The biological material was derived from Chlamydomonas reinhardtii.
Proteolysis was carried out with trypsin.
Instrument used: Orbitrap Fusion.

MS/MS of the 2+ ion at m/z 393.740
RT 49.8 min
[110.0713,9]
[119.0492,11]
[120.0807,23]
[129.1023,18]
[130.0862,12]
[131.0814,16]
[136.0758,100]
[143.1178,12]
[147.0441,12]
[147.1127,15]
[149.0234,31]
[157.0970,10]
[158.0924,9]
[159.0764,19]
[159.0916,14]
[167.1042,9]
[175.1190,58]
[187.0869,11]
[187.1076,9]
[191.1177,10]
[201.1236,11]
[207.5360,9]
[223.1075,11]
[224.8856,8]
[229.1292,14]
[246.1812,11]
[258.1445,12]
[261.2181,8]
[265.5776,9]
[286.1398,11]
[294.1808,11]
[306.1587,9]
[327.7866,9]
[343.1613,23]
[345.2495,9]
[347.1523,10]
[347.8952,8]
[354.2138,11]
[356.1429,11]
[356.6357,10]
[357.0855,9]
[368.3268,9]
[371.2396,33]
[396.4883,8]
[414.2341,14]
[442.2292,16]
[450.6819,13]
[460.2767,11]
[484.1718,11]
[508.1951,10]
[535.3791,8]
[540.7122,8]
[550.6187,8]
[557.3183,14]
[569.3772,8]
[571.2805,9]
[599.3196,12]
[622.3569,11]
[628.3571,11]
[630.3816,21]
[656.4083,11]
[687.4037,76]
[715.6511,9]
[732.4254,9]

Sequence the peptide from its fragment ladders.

The precursor is at m/z 393.740, its charge is 2+, and its neutral mass is 785.465 Da.

y ions read from the C-terminal end; the starting point is water plus a proton (19.018):
y1 147.1127: +128.0949 = K
y2 246.1812: +99.0685 = V
y3 345.2495: +99.0683 = V
y4 460.2767: +115.0272 = D
y6 630.3816: +170.1049 = a gap, perhaps A + V, or G + L/I
y7 687.4037: +57.0221 = G
Step from the last y ion to MH+: 99.07 = V

b series read N-terminus first; origin at a proton (1.007):
b? 157.0970: +156.0897 = a gap, perhaps R, or G + V
b? 442.2292: +285.1322 = a gap, perhaps E + R, or V + W
From the last b ion up to MH+ less water: 326.23 = a gap, not read here

Sequence with mass gaps: VG<170.1049>DVVK.

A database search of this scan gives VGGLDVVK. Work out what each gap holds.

170.1049 = GL (calculated 170.106)
The whole peptide comes to 785.465 Da, against 785.465 measured.

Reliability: 0.99
Matched peaks:
m/z 687.4037: y7
m/z 343.1613: int GGLD
m/z 630.3816: y6
m/z 129.1023: a2
m/z 442.2292: b5
m/z 147.1127: y1
m/z 414.2341: a5
m/z 130.0862: y1-17
m/z 246.1812: y2
m/z 286.1398: int GLD
m/z 622.3569: b7-18
m/z 460.2767: y4
m/z 157.0970: b2
m/z 345.2495: y3